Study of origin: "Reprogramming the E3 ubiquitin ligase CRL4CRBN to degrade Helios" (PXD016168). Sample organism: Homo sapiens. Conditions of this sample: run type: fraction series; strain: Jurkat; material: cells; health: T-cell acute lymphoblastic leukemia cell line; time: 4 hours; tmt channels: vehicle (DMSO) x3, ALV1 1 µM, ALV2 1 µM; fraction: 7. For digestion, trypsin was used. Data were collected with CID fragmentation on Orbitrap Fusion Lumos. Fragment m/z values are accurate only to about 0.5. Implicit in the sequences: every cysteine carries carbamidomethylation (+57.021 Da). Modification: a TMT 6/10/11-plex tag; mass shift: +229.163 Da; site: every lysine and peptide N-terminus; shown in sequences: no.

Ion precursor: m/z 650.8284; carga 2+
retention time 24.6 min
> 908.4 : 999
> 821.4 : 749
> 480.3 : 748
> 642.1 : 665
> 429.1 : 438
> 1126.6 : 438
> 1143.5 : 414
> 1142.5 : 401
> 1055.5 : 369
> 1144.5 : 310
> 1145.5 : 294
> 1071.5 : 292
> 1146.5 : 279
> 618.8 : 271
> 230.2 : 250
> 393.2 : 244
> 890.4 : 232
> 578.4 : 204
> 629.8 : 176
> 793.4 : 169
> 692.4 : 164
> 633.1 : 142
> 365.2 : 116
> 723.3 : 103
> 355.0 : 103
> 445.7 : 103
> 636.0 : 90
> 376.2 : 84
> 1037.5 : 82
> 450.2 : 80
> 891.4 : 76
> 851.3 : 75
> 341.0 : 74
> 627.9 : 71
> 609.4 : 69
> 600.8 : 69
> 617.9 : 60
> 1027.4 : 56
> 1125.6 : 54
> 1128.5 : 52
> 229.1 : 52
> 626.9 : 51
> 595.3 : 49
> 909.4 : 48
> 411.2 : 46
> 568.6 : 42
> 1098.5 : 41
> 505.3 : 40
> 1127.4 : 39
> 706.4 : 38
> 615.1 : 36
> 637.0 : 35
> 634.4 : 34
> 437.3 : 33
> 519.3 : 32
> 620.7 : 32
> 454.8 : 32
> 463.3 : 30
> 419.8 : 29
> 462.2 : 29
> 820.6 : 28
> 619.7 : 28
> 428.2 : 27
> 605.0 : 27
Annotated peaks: [(480.3, "y4"), (609.4, "y5 +E"), (723.3, "y6 +N"), (851.3, "y7 +Q"), (908.4, "y8 +G"), (450.2, "b2 +YG"), (578.4, "b3 +Q"), (692.4, "b4 +N"), (821.4, "b5 +E"), (1055.5, "b7 +SF"), (1126.6, "b8 +A"), (229.1, "y2-NH3"), (376.2, "y3-NH3"), (462.2, "y4-H2O"), (463.3, "y4-NH3"), (706.4, "y6-NH3"), (1037.5, "b7-H2O"), (365.2, "a1"), (793.4, "a5"), (1098.5, "a8"), (393.2, "y3 or b1"), (890.4, "y8-H2O or b6-H2O"), (642.1, "precursor-H2O++"), (909.4, "y8 isotope"), (1127.4, "b8 isotope")]
Interpretation: YGQNESFAR
Assignment confidence: 99%
Other possibilities: -
Modified residues: only the fixed ones | Chemical formula: C54[13C]4H86N15[15N]O18 | Calculated monoisotopic mass: 1299.6411 Da | Share of listed intensity explained: 56% | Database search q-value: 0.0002 | Neutral mass: 1299.642 Da | Stretches of unproven order: S6-F7